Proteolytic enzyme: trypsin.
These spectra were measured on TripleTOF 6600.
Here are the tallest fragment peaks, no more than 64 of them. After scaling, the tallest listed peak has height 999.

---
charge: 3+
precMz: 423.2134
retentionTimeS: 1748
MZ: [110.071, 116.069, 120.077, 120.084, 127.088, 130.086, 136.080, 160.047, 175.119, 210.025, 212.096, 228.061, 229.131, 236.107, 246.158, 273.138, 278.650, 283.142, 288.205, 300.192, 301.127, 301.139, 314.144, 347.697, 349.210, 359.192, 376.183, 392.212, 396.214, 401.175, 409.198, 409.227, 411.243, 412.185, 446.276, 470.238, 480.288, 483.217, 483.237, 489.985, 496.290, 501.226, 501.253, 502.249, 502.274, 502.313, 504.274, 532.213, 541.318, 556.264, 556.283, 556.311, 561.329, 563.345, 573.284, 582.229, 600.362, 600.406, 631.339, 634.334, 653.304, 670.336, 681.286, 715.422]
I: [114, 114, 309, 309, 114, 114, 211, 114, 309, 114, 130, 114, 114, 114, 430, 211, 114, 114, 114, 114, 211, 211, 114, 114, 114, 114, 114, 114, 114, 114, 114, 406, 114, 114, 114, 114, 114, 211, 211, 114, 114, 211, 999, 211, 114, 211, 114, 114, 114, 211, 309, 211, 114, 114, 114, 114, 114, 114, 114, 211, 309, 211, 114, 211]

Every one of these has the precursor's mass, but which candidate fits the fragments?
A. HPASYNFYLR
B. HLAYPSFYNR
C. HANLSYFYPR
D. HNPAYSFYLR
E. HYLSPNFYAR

It's E: HYLSPNFYAR. Matched b and y ions stand at 4 for A, 1 for B, 1 for C, 3 for D and 8 for E.

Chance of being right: 99%
What each peak is:
| m/z | ion |
|---|---|
| 175.119 | y1 +R |
| 246.158 | y2 +A |
| 409.227 | y3 +Y |
| 556.283 | y4 +F |
| 278.650 | y4^2+ |
| 670.336 | y5 +N |
| 301.127 | b2 +HY |
| 501.253 | b4 +LS |
| 229.131 | y2-17 |
| 653.304 | y5-17 |
| 396.214 | b3-18 |
| 483.237 | b4-18 |
| 273.138 | a2 |
| 110.071 | immonium H |
| 120.084 | immonium F |
| 502.249 | b4 iso1 |